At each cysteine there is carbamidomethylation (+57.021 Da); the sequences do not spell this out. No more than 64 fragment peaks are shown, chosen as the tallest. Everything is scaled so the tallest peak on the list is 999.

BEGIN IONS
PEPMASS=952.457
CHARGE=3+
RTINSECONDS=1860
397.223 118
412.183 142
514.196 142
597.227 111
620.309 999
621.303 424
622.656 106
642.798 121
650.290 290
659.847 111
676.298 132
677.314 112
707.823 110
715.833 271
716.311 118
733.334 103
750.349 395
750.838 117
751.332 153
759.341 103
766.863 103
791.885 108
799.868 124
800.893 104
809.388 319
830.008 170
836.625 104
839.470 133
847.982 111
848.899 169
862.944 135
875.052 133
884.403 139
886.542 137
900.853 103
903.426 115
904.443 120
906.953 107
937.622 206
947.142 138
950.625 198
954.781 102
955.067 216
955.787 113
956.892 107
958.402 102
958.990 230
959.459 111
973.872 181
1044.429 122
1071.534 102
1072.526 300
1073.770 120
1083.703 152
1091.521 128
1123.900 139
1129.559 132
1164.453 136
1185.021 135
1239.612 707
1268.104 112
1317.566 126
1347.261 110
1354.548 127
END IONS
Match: QKGDTPASSTAGDTLSVPAPAVQPEESSK, tentative, 60%
Precursor neutral mass: 2854.349 Da
Ion assignments:
ion	m/z
y6	676.298
y8 +VQ	903.426
y10 +PA	1071.534
y12 +PA	1239.612
y12 2+	620.309
b14	1317.566
b15 2+ +L	715.833
b16 2+ +S	759.341
b26 2+	1268.104
b4-NH3	412.183
b14-H2O 2+	650.290
b16-H2O 2+	750.349
b16-NH3 2+	750.838
b17-H2O 2+	799.868
b18-NH3 2+	848.899
b19-NH3 2+	884.403

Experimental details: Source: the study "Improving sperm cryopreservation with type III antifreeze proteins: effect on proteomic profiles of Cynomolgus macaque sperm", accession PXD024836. Experimental condition: organism: Macaca fascicularis; material: sperm. Digestion of the proteins employed trypsin. The mass spectrometer used for acquisition was timsTOF Pro.